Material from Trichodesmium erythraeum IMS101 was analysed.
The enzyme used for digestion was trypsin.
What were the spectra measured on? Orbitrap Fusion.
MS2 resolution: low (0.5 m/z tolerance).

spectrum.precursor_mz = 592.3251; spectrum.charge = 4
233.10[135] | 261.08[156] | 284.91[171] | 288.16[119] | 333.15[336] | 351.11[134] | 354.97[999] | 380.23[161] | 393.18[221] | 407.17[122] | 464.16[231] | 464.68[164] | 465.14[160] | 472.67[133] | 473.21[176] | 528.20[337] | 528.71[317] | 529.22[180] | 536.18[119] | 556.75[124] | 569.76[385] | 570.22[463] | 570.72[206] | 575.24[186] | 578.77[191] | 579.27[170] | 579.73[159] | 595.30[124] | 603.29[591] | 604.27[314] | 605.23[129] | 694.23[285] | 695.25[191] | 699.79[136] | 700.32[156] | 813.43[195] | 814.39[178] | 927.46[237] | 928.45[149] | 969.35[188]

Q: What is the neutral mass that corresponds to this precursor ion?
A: First m/z − 1.00728, then × 4: 2365.271 Da.

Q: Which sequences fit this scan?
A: VHRPIPLNQTIQFQTPYWK, secure

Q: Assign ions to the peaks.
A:
y2: 333.15
b6²⁺: 351.11
b3: 393.18
b7²⁺: 407.17
b8²⁺: 464.16
b4-NH3: 473.21
b9²⁺: 528.20
b10-H2O²⁺: 569.76
y4-H2O: 575.24
b10²⁺: 578.77
b5: 603.29
b5 iso1: 604.27
y5: 694.23
b12²⁺: 699.79
b6: 700.32
b7: 813.43
b8: 927.46
b8 iso1: 928.45
y7: 969.35

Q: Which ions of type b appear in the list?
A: b3, b5, b6, b7, b8, b9, b10 and b12.

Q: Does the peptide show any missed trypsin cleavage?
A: None were missed.

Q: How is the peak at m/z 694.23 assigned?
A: m/z 694.23, ion y5, the last 5 residues (TPYWK), charge 1+.